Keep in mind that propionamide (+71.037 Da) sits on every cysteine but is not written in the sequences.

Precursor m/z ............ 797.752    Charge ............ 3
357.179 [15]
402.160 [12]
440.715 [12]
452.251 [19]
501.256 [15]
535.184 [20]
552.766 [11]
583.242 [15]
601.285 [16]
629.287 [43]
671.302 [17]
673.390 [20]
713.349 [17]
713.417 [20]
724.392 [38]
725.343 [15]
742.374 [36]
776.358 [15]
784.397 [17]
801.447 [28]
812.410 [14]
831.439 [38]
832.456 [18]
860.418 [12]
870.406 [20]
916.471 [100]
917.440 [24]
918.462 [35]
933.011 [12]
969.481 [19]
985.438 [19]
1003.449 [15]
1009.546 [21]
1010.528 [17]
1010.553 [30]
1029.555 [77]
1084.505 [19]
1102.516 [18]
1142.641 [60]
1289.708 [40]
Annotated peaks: [(673.390, "y6"), (801.447, "y7 +Q"), (916.471, "y8 +D"), (1029.555, "y9 +L"), (1142.641, "y10 +L"), (1289.708, "y11 +F"), (629.287, "b6"), (742.374, "b7 +I"), (1003.449, "b9 +CS"), (1102.516, "b10 +V"), (725.343, "b7-NH3"), (985.438, "b9-H2O"), (1084.505, "b10-H2O"), (357.179, "int(LDQ)"), (402.160, "int(SNAE)")]
Peptide: NLSNAEICSVFLLDQNELVAK [fairly high]
PTMs: only the fixed ones
Elemental formula: C104H171N27O35S
Calculated mass: 2390.2152 Da
Organism: Homo sapiens
Measured neutral mass: 2390.234 Da
Order taken from the database: N1-E6, C8-S9, N16-K21

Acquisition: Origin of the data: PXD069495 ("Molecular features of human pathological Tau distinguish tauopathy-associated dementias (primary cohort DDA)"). The biological source of the sample is Homo sapiens. Sample conditions: material: cerebral cortex; clinical group: Alzheimer disease; extract: sarkosyl-insoluble fraction. Peptides were produced with trypsin as the protease. The mass spectrometer used for acquisition was timsTOF Pro.